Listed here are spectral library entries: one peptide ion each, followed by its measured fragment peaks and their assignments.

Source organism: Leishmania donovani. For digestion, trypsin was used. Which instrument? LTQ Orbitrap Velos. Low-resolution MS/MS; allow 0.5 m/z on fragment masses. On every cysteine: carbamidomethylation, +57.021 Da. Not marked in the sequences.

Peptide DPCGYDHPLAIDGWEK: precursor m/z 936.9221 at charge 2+
280.82[14] / 329.08[11] / 399.10[10] / 451.99[11] / 461.17[9] / 462.25[10] <y3> / 467.29[14] / 470.23[13] / 519.23[45] <y4> / 524.31[9] /
560.17[9] / 587.22[11] / 593.21[40] <b5> / 634.15[32] <y5> / 641.25[10] / 658.08[11] / 659.24[17] / 705.36[9] / 707.23[11] / 730.32[14] <y6-NH3> /
736.26[9] / 738.27[10] / 747.43[29] <y6> / 753.30[19] / 762.35[11] / 791.18[16] / 793.57[10] / 795.42[15] / 799.31[17] <b14++> / 813.45[10] /
818.10[10] / 819.34[17] / 846.22[20] / 870.42[43] <y15-H2O++> / 879.66[64] <y15++> / 882.29[15] / 901.51[13] / 940.40[16] / 978.38[10] / 1019.45[13] /
1028.47[100] <y9> / 1051.62[18] / 1072.41[14] / 1078.47[18] / 1102.58[29] / 1118.44[9] / 1126.42[10] <b10> / 1130.43[13] / 1150.78[11] / 1165.48[77] <y10> /
1209.59[13] / 1219.96[14] / 1239.51[41] <b11> / 1261.72[15] / 1292.56[10] / 1354.51[21] <b12> / 1373.62[13] / 1405.60[16] / 1500.62[18] <y13> / 1509.67[10] /
1588.19[17] / 1595.87[12] / 1597.72[9] <b14> / 1598.43[12]
Estimated confidence: 0.99

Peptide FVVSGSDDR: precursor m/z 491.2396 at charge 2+
143.01[4] / 158.06[6] <y1-NH3> / 175.05[12] <y1> / 186.04[6] / 217.11[4] / 219.07[34] <a2> / 226.11[5] / 228.15[6] / 229.04[4] / 232.11[14] /
234.94[6] / 243.10[11] / 245.11[5] / 247.10[31] <b2> / 249.02[12] / 252.07[7] / 260.08[6] / 263.08[100] / 272.17[4] <y2-H2O> / 273.06[4] /
277.08[35] / 282.12[4] / 284.15[4] / 290.14[11] <y2> / 294.20[4] / 315.09[5] / 342.26[4] / 343.20[9] / 346.21[14] <b3> / 358.21[6] /
362.14[23] / 367.21[4] / 369.26[32] / 375.16[15] / 390.22[10] / 392.24[9] / 400.22[18] / 402.43[4] / 405.12[5] <y3> / 416.31[4] /
433.26[9] <b4> / 447.23[6] / 456.18[23] / 458.27[6] / 537.27[12] / 549.25[19] <y5> / 566.28[4] / 571.27[9] / 577.25[5] <b6> / 594.21[13] /
611.32[10] / 614.41[7] / 636.22[43] <y6> / 643.97[5] / 666.29[4] / 706.39[4] / 711.39[42] / 717.42[13] / 735.30[66] <y7> / 816.42[4] <y8-H2O> /
826.41[4] / 836.47[5] / 878.45[5] / 899.43[5]
Estimated confidence: 0.99

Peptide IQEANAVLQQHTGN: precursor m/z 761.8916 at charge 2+
243.21[8] / 414.36[10] <a4> / 422.33[10] / 425.18[10] <b4-NH3> / 427.44[9] / 428.27[22] <y4> / 443.19[21] / 471.22[12] / 477.20[9] / 497.37[9] /
504.26[10] / 514.29[9] / 538.25[16] <b5-H2O or y5-H2O> / 547.23[13] / 554.37[10] / 558.38[9] / 563.37[10] / 570.42[14] / 581.32[9] / 583.58[10] /
597.38[18] / 602.20[12] / 611.43[8] / 615.42[10] / 617.53[13] / 628.45[9] / 629.26[8] / 636.34[8] / 639.46[13] / 645.35[8] /
649.48[9] / 667.39[34] <b12++ or y6-NH3> / 684.39[31] <y6> / 691.35[7] / 709.40[66] <b7-NH3> / 712.40[7] / 722.76[10] / 726.45[16] <b7> / 780.49[10] / 786.37[10] /
797.43[100] <y7> / 822.39[11] / 826.36[8] / 839.48[11] <b8> / 870.45[9] / 896.56[41] <y8> / 918.03[14] / 950.88[9] / 951.64[14] / 959.64[14] /
961.41[14] / 963.41[8] / 968.55[11] / 1081.60[28] <y10> / 1092.46[9] / 1095.74[8] <b10> / 1123.46[9] / 1134.54[12] / 1152.71[17] <y11> / 1263.53[8] <y12-H2O> /
1281.63[24] <y12> / 1333.66[8] <b12> / 1341.72[7] / 1369.68[10]
Estimated confidence: 0.99

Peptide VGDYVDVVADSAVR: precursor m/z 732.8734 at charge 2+
256.06[3] / 272.05[5] <b3> / 317.18[2] / 336.13[4] / 345.27[7] <y3> / 378.20[4] / 389.29[6] / 407.16[21] <a4> / 414.26[7] <y4-H2O> / 417.21[8] <b4-H2O> /
426.18[3] / 432.25[45] <y4> / 435.03[15] <b4> / 472.51[3] / 488.28[3] / 489.21[8] / 494.31[3] / 498.35[3] / 506.21[13] <a5> / 532.19[3] /
534.24[29] <b5> / 547.27[43] <y5> / 550.24[5] / 576.26[4] / 577.22[5] / 585.30[2] / 587.22[3] / 588.29[7] / 599.28[4] / 603.28[3] /
604.30[5] / 618.26[100] <y6> / 621.42[4] <a6> / 630.29[3] / 631.26[9] <b6-H2O> / 649.23[20] <b6> / 683.32[3] <y13++> / 687.55[4] / 700.38[6] <y7-NH3> / 702.57[5] /
703.28[5] / 748.30[24] <b7> / 762.20[3] / 801.40[7] / 810.68[4] / 816.49[22] <y8> / 819.45[6] <a8> / 820.78[3] / 829.49[4] <b8-H2O> / 847.42[33] <b8> /
900.64[3] / 918.31[13] <b9> / 931.35[87] <y9> / 932.53[29] <y9 iso1> / 934.08[3] / 1029.52[3] / 1030.54[35] <y10> / 1033.50[11] <b10> / 1120.32[3] / 1176.58[2] <y11-NH3> /
1193.59[7] <y11> / 1272.71[4] <b13-H2O> / 1291.55[3] <y12-NH3> / 1365.62[3] <y13>
Estimated confidence: 0.99